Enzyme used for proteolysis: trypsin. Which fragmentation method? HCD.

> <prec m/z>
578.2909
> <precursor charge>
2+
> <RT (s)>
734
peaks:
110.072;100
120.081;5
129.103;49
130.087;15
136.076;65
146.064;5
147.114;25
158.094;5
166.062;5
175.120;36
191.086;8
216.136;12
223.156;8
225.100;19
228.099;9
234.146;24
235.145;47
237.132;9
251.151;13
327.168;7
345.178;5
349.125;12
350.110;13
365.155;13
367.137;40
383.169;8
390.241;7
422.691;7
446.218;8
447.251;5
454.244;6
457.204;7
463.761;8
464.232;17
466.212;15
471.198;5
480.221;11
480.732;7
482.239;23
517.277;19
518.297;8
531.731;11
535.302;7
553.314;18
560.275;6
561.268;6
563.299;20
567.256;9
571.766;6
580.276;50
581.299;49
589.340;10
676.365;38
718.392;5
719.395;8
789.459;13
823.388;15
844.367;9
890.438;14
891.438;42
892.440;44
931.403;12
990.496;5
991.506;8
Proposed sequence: DNHISAAGGVSK
Probability correct: 99%
Modifications: none
Formula: C47H78N16O18
Theoretical neutral mass: 1154.5680 Da
Precursor error: -0.7 ppm
Intensity explained: 37%
Backbone bonds with an ion: 10 of 11
Precursor neutral mass: 1154.567 Da
Order not fixed by the main ion series: D1-N2
Matched peaks:
147.114,y1
234.146,y2
390.241,y4
447.251,y5
518.297,y6
589.340,y7
676.365,y8
789.459,y9
463.761,y10++
367.137,b3
480.221,b4
567.256,b5
823.388,b9
129.103,y1-H2O
130.087,y1-NH3
216.136,y2-H2O
349.125,b3-H2O
350.110,b3-NH3
110.072,Imm-H